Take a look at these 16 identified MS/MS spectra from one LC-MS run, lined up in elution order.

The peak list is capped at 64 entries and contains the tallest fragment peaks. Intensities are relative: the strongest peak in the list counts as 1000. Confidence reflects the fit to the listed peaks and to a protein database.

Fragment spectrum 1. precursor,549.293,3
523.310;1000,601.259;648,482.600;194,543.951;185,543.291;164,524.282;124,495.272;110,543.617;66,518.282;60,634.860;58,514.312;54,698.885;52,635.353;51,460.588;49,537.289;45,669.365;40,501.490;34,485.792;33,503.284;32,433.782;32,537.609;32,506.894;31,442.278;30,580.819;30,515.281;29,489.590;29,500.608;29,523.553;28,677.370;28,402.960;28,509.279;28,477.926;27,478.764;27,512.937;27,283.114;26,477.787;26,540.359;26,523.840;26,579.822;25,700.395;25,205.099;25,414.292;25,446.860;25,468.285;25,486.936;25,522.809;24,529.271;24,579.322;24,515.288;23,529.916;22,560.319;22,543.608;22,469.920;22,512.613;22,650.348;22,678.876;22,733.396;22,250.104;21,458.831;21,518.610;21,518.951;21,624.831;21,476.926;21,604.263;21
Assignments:
y3	250.10
y13+++	482.60
y10-H2O++	514.31
y10++	523.31
int. ERDK	529.27
precursor-H2O+++	543.29
precursor-NH3+++	543.62
y11++	580.82
b5	601.26
b11++	634.86
b12++	698.89
b13-H2O++	733.40
Putative peptide: AEERDKRLAAKQSSG
Confidence in the match: 90%
Intensity explained: 56% | Cleavages seen: 5 of 14

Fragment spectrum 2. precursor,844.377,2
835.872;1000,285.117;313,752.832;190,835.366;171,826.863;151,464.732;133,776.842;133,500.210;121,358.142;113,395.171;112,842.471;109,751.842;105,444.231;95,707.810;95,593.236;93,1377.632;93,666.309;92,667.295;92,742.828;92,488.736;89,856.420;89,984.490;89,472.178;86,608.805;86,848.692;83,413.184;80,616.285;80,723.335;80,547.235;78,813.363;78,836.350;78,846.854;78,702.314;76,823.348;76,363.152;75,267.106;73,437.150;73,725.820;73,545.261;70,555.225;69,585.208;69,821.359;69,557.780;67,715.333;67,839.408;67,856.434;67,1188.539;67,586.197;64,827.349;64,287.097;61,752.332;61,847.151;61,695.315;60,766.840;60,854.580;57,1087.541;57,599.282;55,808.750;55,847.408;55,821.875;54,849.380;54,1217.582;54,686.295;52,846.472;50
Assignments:
y2-H2O	267.11
y2	285.12
int. GGGD	287.10
y3-H2O	395.17
y3	413.18
b6	472.18
y4	500.21
b7-H2O	585.21
b7-NH3	586.20
y5	599.28
y11++	666.31
y12-NH3++	686.30
b14++	702.31
y13++	723.34
y14-H2O++	742.83
y14++	751.84
b15++	766.84
precursor-H2O++	835.37
precursor-NH3++	835.87
y7-NH3	839.41
y7	856.42
y8	984.49
b12	1188.54
Putative peptide: GQGGGDMTQTRVSQEH
Confidence in the match: 99%
Intensity explained: 48% | Cleavages seen: 11 of 15

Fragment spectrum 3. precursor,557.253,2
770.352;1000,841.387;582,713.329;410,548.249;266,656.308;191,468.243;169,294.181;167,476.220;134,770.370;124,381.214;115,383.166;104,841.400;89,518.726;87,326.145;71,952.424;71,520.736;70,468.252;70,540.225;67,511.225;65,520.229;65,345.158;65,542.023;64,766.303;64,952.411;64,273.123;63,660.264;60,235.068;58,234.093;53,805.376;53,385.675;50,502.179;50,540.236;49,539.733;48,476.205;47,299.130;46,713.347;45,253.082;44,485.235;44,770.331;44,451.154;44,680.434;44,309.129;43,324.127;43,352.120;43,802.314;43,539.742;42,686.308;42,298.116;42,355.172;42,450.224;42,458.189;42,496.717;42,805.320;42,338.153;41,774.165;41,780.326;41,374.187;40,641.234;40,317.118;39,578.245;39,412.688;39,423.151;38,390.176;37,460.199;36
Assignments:
b3	273.12
y2	294.18
b4-H2O	326.15
y3	381.21
b5-H2O	383.17
y8++	385.68
y9-NH3++	412.69
y4	468.24
y10-H2O++	476.22
y11-NH3++	520.23
precursor-H2O++	548.25
y6	656.31
y7	713.33
y8	770.35
b10-H2O	802.31
y9	841.39
y10-NH3	952.42
Putative peptide: GSQAGGGMSSFK
Confidence in the match: 99%
Intensity explained: 59% | Cleavages seen: 7 of 11

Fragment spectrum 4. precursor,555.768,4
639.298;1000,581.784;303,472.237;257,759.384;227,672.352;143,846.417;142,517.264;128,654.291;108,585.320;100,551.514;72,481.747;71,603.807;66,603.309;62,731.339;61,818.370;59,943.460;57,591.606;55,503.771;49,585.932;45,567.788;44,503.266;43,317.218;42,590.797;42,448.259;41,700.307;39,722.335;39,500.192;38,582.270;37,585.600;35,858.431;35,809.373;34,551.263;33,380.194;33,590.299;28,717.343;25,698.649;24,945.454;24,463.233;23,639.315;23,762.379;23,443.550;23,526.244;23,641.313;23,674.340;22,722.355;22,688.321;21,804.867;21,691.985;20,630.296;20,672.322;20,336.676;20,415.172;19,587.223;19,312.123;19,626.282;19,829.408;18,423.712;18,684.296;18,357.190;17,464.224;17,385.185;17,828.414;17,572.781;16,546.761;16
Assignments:
y3	317.22
y6++	336.68
b3	357.19
y7++	380.19
y8++	423.71
y4	448.26
y9-H2O++	463.23
y9++	472.24
b8++	481.75
b9++	517.26
precursor-H2O++++	551.26
precursor-NH3++++	551.51
b10-H2O++	572.78
b10++	581.78
y5	585.32
b16+++	591.61
b11-H2O++	630.30
b11++	639.30
b18+++	654.29
y6	672.35
b19+++	691.99
b13-H2O++	722.34
b13++	731.34
y7	759.38
b15-H2O++	809.37
b15++	818.37
y8-H2O	828.41
y8	846.42
b7-NH3	858.43
y9	943.46
b8-NH3	945.45
Putative peptide: ARERFSQSAEDPSSSHMGIK
Confidence in the match: 99%
Intensity explained: 77% | Cleavages seen: 13 of 19

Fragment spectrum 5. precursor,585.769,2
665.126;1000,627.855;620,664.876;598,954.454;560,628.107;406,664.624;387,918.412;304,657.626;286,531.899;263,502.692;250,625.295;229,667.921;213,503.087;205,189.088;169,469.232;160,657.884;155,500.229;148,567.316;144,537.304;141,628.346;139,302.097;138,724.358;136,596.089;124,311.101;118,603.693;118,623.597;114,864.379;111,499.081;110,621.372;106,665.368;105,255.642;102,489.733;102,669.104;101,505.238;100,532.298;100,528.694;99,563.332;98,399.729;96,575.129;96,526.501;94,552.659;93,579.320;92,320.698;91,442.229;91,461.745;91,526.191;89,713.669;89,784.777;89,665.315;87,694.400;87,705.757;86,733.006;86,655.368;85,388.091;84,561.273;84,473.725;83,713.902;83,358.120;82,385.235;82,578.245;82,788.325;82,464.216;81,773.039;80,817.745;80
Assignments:
a2	189.09
y5	625.30
y6	724.36
b8	918.41
y8	954.45
Putative peptide: SEETVRESFS
Confidence in the match: 90%
Intensity explained: 13% | Cleavages seen: 4 of 9

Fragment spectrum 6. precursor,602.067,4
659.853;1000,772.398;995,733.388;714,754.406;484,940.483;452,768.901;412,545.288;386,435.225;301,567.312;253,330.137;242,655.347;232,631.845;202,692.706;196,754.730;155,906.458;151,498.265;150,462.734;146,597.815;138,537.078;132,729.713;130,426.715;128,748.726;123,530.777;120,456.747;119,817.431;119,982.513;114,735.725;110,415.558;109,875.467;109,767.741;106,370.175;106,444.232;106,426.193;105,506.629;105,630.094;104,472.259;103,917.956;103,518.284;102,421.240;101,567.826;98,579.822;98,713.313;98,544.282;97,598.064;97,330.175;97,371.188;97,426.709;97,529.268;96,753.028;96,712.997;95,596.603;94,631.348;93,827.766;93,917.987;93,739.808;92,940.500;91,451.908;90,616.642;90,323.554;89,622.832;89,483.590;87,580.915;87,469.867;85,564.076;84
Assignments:
b4	330.14
int. KSGG	330.18
b5-NH3	426.19
b10-NH3++	426.72
b10++	435.23
b12++	544.28
y15+++	545.29
y10++	567.31
precursor-NH3++++	597.82
precursor-NH3++++ isotope	598.06
y11-NH3++	622.83
y11++	631.35
y12++	659.85
y20+++	692.71
y13++	733.39
y22+++	754.41
y14++	768.90
b9	772.40
y15++	817.43
y8	906.46
y18++	917.96
b11	940.48
Putative peptide: SGGQLKSGGPAFGQVKSQESQIKS
Confidence in the match: 90%
Intensity explained: 59% | Cleavages seen: 10 of 23

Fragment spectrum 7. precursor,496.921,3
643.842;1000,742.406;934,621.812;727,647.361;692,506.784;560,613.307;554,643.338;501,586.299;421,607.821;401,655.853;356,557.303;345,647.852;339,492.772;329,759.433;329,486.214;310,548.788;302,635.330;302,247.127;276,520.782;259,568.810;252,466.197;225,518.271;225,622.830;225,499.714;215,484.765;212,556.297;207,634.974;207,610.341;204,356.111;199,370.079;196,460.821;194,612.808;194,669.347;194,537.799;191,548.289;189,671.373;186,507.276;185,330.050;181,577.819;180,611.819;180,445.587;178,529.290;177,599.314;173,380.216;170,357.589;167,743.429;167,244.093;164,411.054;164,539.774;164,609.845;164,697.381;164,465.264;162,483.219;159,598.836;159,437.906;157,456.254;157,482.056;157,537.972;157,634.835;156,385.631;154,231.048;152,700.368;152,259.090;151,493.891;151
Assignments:
y2	247.13
int. NVKN	456.25
b9++	492.77
b5	529.29
b10-H2O++	548.29
b10-NH3++	548.79
b10++	557.30
b11-H2O++	612.81
b11-NH3++	613.31
b11++	621.81
y11-H2O++	634.84
y11-NH3++	635.33
b6	643.34
y11++	643.84
b12-H2O++	669.35
b7	742.41
Putative peptide: AMGRLNVKNEELD
Confidence in the match: 99%
Intensity explained: 37% | Cleavages seen: 7 of 12

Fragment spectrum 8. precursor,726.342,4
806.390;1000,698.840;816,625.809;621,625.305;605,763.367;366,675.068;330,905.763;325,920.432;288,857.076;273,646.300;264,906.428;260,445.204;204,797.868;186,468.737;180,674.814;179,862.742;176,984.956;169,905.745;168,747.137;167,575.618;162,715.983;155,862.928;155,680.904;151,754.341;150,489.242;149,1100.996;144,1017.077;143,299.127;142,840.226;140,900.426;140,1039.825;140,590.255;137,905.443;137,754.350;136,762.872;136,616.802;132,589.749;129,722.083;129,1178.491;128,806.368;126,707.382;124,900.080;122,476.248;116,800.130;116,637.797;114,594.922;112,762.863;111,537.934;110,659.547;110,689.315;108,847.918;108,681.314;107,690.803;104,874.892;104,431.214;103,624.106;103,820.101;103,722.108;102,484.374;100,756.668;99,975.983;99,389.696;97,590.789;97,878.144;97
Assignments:
b4	445.20
y7++	468.74
int. LSQF	476.25
y4	489.24
y13+++	537.93
y14+++	575.62
b10++	589.75
b10++ isotope	590.26
y10-NH3++	616.80
y10++	625.31
y10++ isotope	625.81
b11++	646.30
y11++	698.84
precursor-NH3++++	722.08
y12-NH3++	754.35
y12++	762.87
y13-NH3++	797.87
y13++	806.39
y21+++	862.74
y14++	862.93
y15++	920.43
y16++	984.96
b10	1178.49
Putative peptide: STQQMKTEEDLSQFGQQRQYGQER
Confidence in the match: 90%
Intensity explained: 51% | Cleavages seen: 11 of 23

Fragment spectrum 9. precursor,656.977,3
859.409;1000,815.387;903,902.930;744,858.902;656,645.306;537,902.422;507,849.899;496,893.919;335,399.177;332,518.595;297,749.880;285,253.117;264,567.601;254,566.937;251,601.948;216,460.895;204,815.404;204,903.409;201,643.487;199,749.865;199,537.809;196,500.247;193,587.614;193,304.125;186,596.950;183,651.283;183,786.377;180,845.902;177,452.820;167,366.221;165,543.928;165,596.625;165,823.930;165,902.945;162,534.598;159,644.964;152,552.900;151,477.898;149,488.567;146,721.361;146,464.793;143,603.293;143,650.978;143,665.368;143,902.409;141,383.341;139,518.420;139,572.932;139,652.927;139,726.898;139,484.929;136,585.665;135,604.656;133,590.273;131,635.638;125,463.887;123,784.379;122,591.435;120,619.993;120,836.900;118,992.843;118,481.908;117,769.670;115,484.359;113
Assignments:
y2	253.12
b4	399.18
precursor-H2O+++	650.98
b15++	721.36
b16++	749.87
b17++	815.39
b18-H2O++	849.90
b18++	858.90
y17++	859.41
b19++	902.42
b19++ isotope	902.93
Putative peptide: GGHFGLKMRGSQAGGGMSSF
Confidence in the match: 90%
Intensity explained: 37% | Cleavages seen: 7 of 19

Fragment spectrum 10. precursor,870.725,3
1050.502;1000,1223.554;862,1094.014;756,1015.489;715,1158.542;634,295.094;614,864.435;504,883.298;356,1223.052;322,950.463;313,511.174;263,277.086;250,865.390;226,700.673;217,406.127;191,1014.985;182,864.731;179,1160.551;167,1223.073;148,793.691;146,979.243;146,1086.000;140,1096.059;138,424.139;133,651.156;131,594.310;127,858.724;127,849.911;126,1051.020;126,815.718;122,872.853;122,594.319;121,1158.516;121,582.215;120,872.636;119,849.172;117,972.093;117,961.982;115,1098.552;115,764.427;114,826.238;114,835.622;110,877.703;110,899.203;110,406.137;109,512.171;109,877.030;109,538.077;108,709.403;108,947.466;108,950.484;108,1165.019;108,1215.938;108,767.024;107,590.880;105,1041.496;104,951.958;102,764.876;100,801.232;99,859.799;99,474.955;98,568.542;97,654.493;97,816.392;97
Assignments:
y2-H2O	277.09
y2	295.09
y3-H2O	406.13
y3	424.14
y4	511.17
y5	582.22
b10++	594.31
b15++	864.44
precursor-H2O+++	864.73
y8	883.30
b17++	950.46
b18++	1014.99
b19-H2O++	1041.50
b19++	1050.50
b20++	1094.01
b21++	1158.54
b22++	1223.05
b22++ isotope	1223.55
Putative peptide: RSSEPEVFVRPQDSIGDEASEEM(ox)
Confidence in the match: 90%
Intensity explained: 53% | Cleavages seen: 8 of 22

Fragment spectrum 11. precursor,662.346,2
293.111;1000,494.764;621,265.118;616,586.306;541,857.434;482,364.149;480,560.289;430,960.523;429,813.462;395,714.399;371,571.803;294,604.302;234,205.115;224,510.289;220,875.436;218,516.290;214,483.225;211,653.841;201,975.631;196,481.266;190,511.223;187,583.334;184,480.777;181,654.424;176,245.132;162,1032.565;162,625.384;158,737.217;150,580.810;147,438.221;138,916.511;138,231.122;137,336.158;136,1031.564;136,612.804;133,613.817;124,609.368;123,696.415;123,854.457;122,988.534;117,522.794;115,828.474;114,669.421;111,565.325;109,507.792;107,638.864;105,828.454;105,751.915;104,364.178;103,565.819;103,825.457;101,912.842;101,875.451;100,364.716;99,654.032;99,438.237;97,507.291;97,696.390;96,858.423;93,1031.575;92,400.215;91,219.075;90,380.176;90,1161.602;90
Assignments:
y2	205.12
int. IM	245.13
a2	265.12
b2	293.11
y3	336.16
b3	364.15
b7++	438.22
y8++	480.78
a4	483.23
b8++	494.76
y9-H2O++	507.29
y9-H2O++ isotope	507.79
b4	511.22
y9++	516.29
b9++	560.29
y10-H2O++	571.80
y10++	580.81
y5	586.31
precursor-NH3++	653.84
y6-H2O	696.39
y6	714.40
y7	813.46
b7-H2O	857.43
b7-NH3	858.42
b7	875.44
y8	960.52
b8	988.53
y9	1031.58
Putative peptide: YEAFVKHIMSV
Confidence in the match: 99%
Intensity explained: 64% | Cleavages seen: 9 of 10

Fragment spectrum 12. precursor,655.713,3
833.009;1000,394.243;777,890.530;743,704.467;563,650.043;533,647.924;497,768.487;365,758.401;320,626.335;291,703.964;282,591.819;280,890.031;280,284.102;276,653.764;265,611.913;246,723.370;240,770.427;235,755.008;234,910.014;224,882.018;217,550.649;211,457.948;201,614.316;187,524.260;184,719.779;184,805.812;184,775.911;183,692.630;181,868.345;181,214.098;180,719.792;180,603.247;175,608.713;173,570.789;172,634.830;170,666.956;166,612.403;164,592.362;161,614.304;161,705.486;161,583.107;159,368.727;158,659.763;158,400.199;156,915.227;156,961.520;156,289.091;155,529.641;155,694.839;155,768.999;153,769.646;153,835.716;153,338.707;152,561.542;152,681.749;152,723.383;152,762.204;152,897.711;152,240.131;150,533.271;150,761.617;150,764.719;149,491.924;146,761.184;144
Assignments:
b2-NH3	284.10
precursor-NH3+++	650.04
y13++	703.96
y14++	768.49
y15++	833.01
y16++	890.03
Putative peptide: WNEEIAPKIKAGQRVLI
Confidence in the match: 90%
Intensity explained: 18% | Cleavages seen: 4 of 16

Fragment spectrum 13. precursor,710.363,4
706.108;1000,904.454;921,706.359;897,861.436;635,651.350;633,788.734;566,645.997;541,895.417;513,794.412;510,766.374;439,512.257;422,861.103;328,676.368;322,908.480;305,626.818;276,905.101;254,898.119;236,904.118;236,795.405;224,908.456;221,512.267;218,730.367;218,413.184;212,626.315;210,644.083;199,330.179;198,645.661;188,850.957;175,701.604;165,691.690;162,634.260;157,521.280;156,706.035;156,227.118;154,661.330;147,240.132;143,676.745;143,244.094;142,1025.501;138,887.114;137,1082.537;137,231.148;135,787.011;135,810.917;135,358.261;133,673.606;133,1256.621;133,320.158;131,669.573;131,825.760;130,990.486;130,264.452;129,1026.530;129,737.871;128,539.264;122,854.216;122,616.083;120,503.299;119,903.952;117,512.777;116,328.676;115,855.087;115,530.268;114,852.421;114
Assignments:
b2-H2O	240.13
b6-NH3++	330.18
y8++	512.26
y10++	626.32
y10++ isotope	626.82
y16+++	645.66
y5	651.35
b6	676.37
b18+++	691.69
precursor-NH3++++	706.11
precursor-NH3++++ isotope	706.36
b13++	737.87
y6	766.37
b14++	794.41
b15++	850.96
y22+++	861.10
y22+++ isotope	861.44
y7	895.42
y15++	903.95
y23+++	904.12
b16++	908.46
y17++	1025.50
Putative peptide: KEAFTVIDQNRDGIIDKEDLRDTF
Confidence in the match: 99%
Intensity explained: 50% | Cleavages seen: 13 of 23

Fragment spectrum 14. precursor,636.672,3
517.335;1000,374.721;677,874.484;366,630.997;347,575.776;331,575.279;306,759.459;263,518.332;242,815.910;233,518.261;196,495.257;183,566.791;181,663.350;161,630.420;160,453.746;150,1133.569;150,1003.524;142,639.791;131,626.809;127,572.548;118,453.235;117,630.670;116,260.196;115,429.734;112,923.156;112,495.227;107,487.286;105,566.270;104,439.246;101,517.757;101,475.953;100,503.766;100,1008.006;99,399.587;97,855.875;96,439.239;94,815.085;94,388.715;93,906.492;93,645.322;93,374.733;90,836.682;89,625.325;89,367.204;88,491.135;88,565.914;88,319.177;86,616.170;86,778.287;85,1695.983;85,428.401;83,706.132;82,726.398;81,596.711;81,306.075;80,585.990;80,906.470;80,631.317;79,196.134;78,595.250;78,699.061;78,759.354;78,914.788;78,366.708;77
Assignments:
y2	260.20
b7++	388.72
b8++	453.24
y5	517.34
b9++	517.76
b10-H2O++	566.27
y10++	566.79
b10++	575.28
b10++ isotope	575.78
y6	630.42
precursor-H2O+++	630.67
precursor-NH3+++	631.00
b11++	639.79
b6	663.35
b14-H2O++	759.35
y7	759.46
b15-H2O++	815.91
y8	874.48
y9	1003.52
Putative peptide: KDKSGFIEEDELGSILK
Confidence in the match: 99%
Intensity explained: 46% | Cleavages seen: 8 of 16

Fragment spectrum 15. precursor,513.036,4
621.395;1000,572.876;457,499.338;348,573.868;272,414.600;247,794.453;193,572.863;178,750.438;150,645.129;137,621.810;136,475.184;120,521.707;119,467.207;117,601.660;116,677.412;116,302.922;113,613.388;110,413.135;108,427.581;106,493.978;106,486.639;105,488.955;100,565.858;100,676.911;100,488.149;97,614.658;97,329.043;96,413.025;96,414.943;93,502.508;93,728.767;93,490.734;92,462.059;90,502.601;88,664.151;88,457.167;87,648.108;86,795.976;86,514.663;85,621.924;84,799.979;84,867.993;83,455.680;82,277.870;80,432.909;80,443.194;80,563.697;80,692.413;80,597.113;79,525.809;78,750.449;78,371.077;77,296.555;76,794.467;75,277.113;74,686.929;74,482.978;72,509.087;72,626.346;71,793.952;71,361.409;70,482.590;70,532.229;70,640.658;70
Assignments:
y11+++	414.60
y9++	499.34
y10++	572.86
y11++	621.40
y12-H2O++	676.91
y12-NH3++	677.41
y13++	750.44
y14++	793.95
Putative peptide: SVEFSEEPFGVIVRRKLG
Confidence in the match: 90%
Intensity explained: 28% | Cleavages seen: 5 of 17

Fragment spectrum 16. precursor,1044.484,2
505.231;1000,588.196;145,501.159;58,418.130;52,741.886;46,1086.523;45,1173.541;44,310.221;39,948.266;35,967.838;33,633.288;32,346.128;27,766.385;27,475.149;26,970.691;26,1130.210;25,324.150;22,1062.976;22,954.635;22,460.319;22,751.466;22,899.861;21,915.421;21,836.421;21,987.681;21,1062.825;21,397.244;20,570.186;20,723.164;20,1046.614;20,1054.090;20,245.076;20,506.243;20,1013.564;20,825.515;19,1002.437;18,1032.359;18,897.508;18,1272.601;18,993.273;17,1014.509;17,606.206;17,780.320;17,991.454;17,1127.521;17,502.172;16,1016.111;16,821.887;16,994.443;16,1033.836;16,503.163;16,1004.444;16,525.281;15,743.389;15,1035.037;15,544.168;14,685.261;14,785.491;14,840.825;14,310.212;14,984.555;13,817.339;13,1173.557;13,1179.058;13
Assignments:
int. DE	245.08
int. PLV	310.21
int. DET	346.13
int. SPLV	397.24
b3	418.13
b4-H2O	501.16
y4	505.23
b5-H2O	588.20
b5	606.21
y5	633.29
b6-H2O	685.26
y13++	741.89
b8	915.42
b9	1002.44
y9	1086.52
y10	1173.56
y11	1272.60
Putative peptide: (ac)-MDETSPLVSPERAQPPEY
Confidence in the match: 90%
Intensity explained: 62% | Cleavages seen: 7 of 17

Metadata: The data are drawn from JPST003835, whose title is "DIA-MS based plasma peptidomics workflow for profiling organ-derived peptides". Organism: Mus musculus. The sample: material: muscle; extract: endogenous peptide extract. Which protease was used? None; the peptides were measured undigested. Spectra from timsTOF HT.